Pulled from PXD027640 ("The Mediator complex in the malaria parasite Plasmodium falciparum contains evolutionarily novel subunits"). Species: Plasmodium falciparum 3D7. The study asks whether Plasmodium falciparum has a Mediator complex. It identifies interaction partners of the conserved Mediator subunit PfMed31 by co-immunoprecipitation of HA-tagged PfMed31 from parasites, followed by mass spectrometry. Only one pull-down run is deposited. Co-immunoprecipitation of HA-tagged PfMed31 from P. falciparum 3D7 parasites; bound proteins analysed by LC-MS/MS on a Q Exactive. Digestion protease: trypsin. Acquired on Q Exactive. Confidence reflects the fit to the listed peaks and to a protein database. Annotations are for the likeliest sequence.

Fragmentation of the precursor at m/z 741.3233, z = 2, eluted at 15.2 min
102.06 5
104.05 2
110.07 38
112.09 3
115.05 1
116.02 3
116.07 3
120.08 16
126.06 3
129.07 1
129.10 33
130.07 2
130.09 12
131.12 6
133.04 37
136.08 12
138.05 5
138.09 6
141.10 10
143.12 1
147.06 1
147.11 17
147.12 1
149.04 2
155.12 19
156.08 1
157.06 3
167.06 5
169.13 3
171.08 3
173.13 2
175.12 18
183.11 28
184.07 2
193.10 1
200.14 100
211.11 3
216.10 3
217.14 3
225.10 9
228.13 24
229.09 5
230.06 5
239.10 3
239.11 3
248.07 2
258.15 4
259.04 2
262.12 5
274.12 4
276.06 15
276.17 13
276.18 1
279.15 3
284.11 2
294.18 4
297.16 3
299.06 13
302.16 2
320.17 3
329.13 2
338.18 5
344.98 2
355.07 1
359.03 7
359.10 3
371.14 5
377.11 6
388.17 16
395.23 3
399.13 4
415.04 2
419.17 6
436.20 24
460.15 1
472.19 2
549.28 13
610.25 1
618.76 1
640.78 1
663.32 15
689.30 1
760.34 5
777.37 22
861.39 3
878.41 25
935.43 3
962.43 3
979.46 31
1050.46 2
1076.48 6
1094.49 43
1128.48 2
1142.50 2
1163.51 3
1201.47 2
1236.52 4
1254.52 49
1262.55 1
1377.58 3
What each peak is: 175.12 y1 +R, 276.17 y2 +T, 436.20 y3 +C[Carbamidomethyl], 549.28 y4 +L, 663.32 y5 +N, 777.37 y6 +N, 878.41 y7 +T, 979.46 y8 +T, 1094.49 y9 +D, 1254.52 y10 +C[Carbamidomethyl], 228.13 b2 +NL, 388.17 b3 +C[Carbamidomethyl], 419.17 y3-NH3, 760.34 y6-NH3, 861.39 y7-NH3, 962.43 y8-NH3, 1076.48 y9-H2O, 618.76 y10-H2O^2+, 211.11 b2-NH3, 371.14 b3-NH3, 200.14 a2, 216.10 int TN, 229.09 int NN, 248.07 int C[Carbamidomethyl]D-CO, 274.12 int LC[Carbamidomethyl], 276.06 int C[Carbamidomethyl]D, 359.10 int C[Carbamidomethyl]DT-H2O, 377.11 int C[Carbamidomethyl]DT, 112.09 imm(R-NH3), 133.04 imm(C(cam))
Proposed peptides:
* NLC[Carbamidomethyl]DTTNNLC[Carbamidomethyl]TR: very high
Calculated monoisotopic mass: 1480.6399 Da; Mass error: -5.3 ppm; Intensity explained: 58%; Neutral mass: 1480.632 Da